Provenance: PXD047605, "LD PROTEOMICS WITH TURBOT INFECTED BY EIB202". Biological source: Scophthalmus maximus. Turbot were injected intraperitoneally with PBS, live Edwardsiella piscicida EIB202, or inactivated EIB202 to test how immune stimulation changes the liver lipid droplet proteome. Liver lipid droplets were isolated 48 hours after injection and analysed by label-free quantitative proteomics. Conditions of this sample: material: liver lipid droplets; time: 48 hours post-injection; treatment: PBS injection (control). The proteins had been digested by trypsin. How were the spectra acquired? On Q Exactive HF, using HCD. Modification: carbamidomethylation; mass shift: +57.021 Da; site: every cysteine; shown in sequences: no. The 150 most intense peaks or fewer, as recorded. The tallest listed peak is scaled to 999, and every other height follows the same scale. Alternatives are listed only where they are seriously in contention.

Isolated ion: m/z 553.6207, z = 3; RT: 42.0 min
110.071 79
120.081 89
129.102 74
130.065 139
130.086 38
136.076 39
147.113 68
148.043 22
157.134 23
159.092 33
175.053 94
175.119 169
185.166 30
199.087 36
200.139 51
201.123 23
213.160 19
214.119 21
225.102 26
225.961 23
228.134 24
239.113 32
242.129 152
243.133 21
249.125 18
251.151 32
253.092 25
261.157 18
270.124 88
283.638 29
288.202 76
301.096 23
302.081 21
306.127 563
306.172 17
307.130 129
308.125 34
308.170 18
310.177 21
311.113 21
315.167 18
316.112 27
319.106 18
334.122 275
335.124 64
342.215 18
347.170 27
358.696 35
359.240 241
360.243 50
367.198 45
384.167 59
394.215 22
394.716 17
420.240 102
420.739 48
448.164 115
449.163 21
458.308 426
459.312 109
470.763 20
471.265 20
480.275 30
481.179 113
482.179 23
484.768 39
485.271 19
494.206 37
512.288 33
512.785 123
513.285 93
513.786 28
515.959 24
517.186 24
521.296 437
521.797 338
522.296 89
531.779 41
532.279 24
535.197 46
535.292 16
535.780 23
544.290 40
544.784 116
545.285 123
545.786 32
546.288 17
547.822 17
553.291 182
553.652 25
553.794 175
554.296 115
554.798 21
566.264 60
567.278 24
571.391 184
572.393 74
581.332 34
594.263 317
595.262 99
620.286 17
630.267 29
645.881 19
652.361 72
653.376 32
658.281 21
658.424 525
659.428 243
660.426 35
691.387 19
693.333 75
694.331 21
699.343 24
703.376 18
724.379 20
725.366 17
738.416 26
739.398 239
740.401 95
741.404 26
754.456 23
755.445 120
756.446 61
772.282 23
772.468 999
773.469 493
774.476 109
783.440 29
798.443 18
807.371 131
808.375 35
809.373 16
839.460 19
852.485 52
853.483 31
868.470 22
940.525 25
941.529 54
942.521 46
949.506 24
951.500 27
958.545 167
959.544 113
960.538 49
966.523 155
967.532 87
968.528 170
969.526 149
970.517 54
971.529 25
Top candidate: DHGGNIVNISATLGYK
Probability correct: 99%
Next best: none
Mods: none | Calculated mass: 1657.8424 Da | Precursor error: -1.3 ppm | Cleavages seen: 12 of 15 | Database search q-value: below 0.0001 | Precursor neutral mass: 1657.840 Da | Order taken from the database: D1-H2, G3-N5
Fragment assignments: 147.113 is y1+ | 310.177 is y2+ | 367.198 is y3+ | 480.275 is y4+ | 581.332 is y5+ | 652.361 is y6+ | 739.398 is y7+ | 852.485 is y8+ | 966.523 is y9+ | 253.092 is b2+ | 481.179 is b5+ | 594.263 is b6+ | 693.333 is b7+ | 347.170 is b7++ | 807.371 is b8+ | 129.102 is y1-H2O+ | 130.086 is y1-NH3+ | 949.506 is y9-NH3+ | 225.102 is a2+ | 110.071 is imm. H | 136.076 is imm. Y | 482.179 is b5+ isotope | 595.262 is b6+ isotope | 694.331 is b7+ isotope | 740.401 is y7+ isotope | 741.404 is y7+ 2nd isotope | 808.375 is b8+ isotope | 809.373 is b8+ 2nd isotope | 853.483 is y8+ isotope | 967.532 is y9+ isotope
Further peaks fit a co-eluting peptide: M(ox)WNSIVALR (2+), giving 175.119 is y1+ | 288.202 is y2+ | 334.122 is b2+ | 359.240 is y3+ | 448.164 is b3+ | 458.308 is y4+ | 535.197 is b4+ | 571.391 is y5+ | 658.424 is y6+ | 772.468 is y7+ | 958.545 is y8+